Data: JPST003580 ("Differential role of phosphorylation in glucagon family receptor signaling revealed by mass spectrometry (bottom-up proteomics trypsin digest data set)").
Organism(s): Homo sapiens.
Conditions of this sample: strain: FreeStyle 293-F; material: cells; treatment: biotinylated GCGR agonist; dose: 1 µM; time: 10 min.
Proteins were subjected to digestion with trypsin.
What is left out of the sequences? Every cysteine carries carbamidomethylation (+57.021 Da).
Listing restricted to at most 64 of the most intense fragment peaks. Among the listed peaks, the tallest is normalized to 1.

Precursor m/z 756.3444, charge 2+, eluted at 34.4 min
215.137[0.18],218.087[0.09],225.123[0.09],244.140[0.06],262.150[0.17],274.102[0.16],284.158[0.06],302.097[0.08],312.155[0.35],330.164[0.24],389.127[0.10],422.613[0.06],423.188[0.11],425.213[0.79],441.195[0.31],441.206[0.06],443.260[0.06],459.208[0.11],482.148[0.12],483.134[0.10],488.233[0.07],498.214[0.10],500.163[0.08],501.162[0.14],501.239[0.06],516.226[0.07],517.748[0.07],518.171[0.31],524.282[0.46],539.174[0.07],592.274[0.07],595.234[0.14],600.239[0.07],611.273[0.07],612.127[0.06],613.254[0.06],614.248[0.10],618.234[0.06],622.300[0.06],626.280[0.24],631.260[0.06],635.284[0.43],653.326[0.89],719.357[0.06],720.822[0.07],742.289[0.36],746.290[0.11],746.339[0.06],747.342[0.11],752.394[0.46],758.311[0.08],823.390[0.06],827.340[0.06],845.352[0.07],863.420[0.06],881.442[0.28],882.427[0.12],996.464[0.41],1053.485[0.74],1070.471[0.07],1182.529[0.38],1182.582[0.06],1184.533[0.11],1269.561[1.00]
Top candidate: EISEGDEVEVYSR
Assignment confidence: 99%
Formula: C63H98N16O27
Calculated monoisotopic mass: 1510.6787 Da
Explained intensity: 73%
Protein match: RNA-binding protein FXR1 (FXR1, P51114)
Organism: Homo sapiens
Ions assigned: 215.137: a2, 225.123: b2-18, 244.140: y2-18, 262.150: y2, 274.102: SEG internal, 302.097: EGD internal, 312.155: b3-18, 330.164: b3, 425.213: y3, 441.195: b4-18, 459.208: b4, 488.233: a5, 516.226: b5, 524.282: y4, 626.280: y11-18^2, 631.260: b6, 635.284: y11^2, 653.326: y5, 742.289: b7-18, 747.342: precursor-18^2, 752.394: y6, 863.420: y7-18, 881.442: y7, 996.464: y8, 1053.485: y9, 1182.529: y10, 1269.561: y11